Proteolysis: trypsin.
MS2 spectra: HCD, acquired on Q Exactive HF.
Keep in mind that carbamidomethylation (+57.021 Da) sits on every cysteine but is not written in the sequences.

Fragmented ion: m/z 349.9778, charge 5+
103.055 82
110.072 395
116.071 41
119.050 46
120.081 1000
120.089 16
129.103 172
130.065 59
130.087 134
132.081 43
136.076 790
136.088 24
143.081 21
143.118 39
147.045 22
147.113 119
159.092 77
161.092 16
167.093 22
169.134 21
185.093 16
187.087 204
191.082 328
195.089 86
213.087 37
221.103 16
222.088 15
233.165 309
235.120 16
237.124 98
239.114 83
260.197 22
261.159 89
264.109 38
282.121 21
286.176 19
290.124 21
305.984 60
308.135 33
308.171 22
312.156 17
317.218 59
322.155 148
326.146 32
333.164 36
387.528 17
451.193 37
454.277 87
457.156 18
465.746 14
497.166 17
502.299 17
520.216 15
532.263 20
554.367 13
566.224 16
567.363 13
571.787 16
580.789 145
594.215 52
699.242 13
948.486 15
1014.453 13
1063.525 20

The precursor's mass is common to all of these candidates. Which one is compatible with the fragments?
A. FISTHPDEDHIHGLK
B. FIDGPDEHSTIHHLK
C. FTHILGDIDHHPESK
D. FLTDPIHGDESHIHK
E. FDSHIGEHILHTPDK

A, peptide FISTHPDEDHIHGLK.

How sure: 99%
Interpreted peaks: y1 (147.113) | y2 (260.197) | y3 (317.218) | y4 (454.277) | y5 (567.363) | y8 (948.486) | y9 (1063.525) | y9^2 (532.263) | y10^2 (580.789) | y10^3 (387.528) | b2 (261.159) | y1-H2O (129.103) | y1-NH3 (130.087) | y8-H2O^2 (465.746) | y10-H2O^2 (571.787) | a2 (233.165) | int HG-CO (167.093) | int PD-CO (185.093) | int HG (195.089) | int PD (213.087) | int TH-H2O (221.103) | int HP (235.120) | int TH (239.114) | int STH-H2O (308.135) | int IHG (308.171) | int STH (326.146) | int THPD (451.193) | int PDED (457.156) | int DEDH (497.166) | int PDEDH (594.215) | imm(H) (110.072) | imm(F) (120.081)